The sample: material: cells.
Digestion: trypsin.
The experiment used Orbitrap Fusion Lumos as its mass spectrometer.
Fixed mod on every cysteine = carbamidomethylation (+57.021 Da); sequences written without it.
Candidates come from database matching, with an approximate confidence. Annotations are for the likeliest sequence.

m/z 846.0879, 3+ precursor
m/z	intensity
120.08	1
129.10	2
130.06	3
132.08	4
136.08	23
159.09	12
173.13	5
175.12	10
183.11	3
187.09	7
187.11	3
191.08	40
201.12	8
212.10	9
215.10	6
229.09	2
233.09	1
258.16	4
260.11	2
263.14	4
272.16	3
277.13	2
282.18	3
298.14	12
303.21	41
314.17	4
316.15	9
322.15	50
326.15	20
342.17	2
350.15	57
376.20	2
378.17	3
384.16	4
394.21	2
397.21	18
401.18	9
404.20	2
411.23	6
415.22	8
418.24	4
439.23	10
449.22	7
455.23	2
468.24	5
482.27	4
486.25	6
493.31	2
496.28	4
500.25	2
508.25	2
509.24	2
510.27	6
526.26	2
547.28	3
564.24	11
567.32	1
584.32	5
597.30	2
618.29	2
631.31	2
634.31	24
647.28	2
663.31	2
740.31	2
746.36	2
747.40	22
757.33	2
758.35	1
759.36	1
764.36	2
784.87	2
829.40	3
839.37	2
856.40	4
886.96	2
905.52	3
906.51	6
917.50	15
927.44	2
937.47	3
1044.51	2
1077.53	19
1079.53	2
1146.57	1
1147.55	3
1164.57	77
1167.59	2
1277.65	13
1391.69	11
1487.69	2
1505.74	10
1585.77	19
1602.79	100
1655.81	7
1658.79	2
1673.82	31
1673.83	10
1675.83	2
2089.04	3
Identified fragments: 175.12: y1; 303.21: y2; 418.24: y3; 547.28: y4; 634.31: y5; 747.40: y6; 917.50: y8; 1077.53: y9; 1164.57: y10; 1277.65: y11; 1391.69: y12; 1505.74: y13; 1602.79: y14; 1673.82: y15; 886.96: y16++; 937.47: y17++; 1044.51: y19++; 350.15: b2; 449.22: b3; 564.24: b4; 663.31: b5; 764.36: b6; 415.22: y7-NH3++; 1147.55: y10-NH3; 1585.77: y14-NH3; 1655.81: y15-H2O; 322.15: a2; 173.13: VT-CO internal; 183.11: VT-H2O internal; 187.11: VD-CO internal; 201.12: VT internal; 212.10: PN internal; 215.10: VD internal; 229.09: NN internal; 272.16: TVA internal; 298.14: DVT-H2O internal; 314.17: VDV internal; 316.15: DVT internal; 326.15: PNN internal; 401.18: WVD internal; 439.23: PNNI internal; 526.26: PNNIS internal; 136.08: Imm-Y; 159.09: Imm-W
Top hit: YWVDVTVAPNNISCAVISEDKR
Posterior probability: 0.99
Alternatives: nothing close
PTMs: only the fixed ones; Molecular formula: C111H174N30O36S; Precursor error: -0.4 ppm; Bonds covered: 19 of 21; Observed mass: 2535.242 Da; Order not fixed by the main ion series: Y1-W2, A15-V16